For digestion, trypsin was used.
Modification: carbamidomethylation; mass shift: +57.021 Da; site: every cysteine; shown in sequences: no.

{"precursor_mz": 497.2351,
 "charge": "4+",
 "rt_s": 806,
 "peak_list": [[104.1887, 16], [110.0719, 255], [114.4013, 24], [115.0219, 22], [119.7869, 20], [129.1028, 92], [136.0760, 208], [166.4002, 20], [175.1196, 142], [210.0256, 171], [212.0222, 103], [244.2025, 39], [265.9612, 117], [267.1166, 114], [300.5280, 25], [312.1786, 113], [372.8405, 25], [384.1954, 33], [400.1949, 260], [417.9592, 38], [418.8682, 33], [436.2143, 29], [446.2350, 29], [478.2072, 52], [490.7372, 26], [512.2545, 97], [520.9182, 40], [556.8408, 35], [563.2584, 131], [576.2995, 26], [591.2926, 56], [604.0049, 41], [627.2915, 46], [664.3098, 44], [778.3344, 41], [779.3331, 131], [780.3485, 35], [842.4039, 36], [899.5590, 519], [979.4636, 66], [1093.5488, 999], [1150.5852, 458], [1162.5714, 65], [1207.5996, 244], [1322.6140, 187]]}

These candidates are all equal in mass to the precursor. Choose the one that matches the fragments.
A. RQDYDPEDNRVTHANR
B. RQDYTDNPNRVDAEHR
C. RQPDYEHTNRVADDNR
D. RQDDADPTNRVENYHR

Select B (RQDYTDNPNRVDAEHR).

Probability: 0.99
Peaks accounted for:
175.1196 → y1
312.1786 → y2
512.2545 → y4
627.2915 → y5
1093.5488 → y9
1207.5996 → y10
1322.6140 → y11
400.1949 → b3
563.2584 → b4
664.3098 → b5
779.3331 → b6
979.4636 → y8-NH3
110.0719 → imm H
136.0760 → imm Y